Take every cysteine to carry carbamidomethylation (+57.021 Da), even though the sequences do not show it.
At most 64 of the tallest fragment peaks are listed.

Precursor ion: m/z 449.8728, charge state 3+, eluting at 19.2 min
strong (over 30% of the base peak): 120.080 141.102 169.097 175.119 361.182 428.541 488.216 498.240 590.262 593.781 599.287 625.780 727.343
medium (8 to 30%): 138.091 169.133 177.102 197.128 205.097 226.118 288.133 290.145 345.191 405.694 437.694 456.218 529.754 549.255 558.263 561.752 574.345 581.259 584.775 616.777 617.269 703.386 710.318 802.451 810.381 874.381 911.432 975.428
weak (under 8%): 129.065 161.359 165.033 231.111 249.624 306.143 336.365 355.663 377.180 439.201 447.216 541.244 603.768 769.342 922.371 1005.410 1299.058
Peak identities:
120.080 → imm. F
129.065 → int AG
141.102 → a2
169.097 → b2
175.119 → y1
177.102 → int GF-CO
205.097 → int GF
226.118 → b3
249.624 → y4^2
288.133 → int GFT-H2O
290.145 → y2
306.143 → int GFT
355.663 → y6-NH3^2
361.182 → y3
377.180 → int AGFT
405.694 → y7-CH4SO^2
428.541 → p-CH4SO^3
437.694 → y7^2
456.218 → b5-H2O
488.216 → y8^2
498.240 → y4
529.754 → y9-CH4SO^2
558.263 → y10-CH4SO^2
561.752 → y9^2
581.259 → y10-H2O^2
590.262 → y10^2
593.781 → y11-CH4SO^2
599.287 → y5
616.777 → y11-H2O^2
617.269 → y11-NH3^2
625.780 → y11^2
710.318 → y6-NH3
727.343 → y6
810.381 → y7-CH4SO
874.381 → y7
911.432 → y8-CH4SO
975.428 → y8
Rank 1: PAGFTM[+15.9949]QTHADR
Certainty: very strong
Modified residues: oxidation on M6
Molecular formula: C56H86N18O19S
Calculated monoisotopic mass: 1346.6037 Da
Matched intensity: 85%
Bonds covered: 11 of 11
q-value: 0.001
From protein: 4Fe-4S ferredoxin iron-sulfur binding domain protein (NVIE_000360, A0A060HBR3)
Position in protein: 42-53
Order not fixed by the main ion series: none

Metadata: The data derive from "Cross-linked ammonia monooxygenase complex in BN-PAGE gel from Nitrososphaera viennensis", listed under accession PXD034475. Sample from Nitrososphaera viennensis EN76. Experimental condition: strain: EN76; material: membrane protein complex (ammonia monooxygenase band); treatment: DSSO cross-linking; medium: freshwater medium with ammonium chloride and pyruvate, continuous culture; extract: DDM membrane extract, BN-PAGE band 7. Digestion of the proteins employed trypsin. Mass spectrometer Q Exactive HF, fragmentation HCD.